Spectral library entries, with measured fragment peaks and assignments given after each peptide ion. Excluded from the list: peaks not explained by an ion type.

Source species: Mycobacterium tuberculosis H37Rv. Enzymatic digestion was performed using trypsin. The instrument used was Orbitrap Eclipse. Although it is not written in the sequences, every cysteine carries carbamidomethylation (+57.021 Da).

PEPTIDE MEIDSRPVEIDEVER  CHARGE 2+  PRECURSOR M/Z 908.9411
175.119	93	y1
233.095	20	a2
261.090	34	b2
403.231	19	y3
532.270	62	y4
664.846	100	y11 2+
732.334	18	b6
760.387	16	y6
778.899	16	y13 2+
1057.502	16	b9
1085.548	84	y9
Probability: 0.99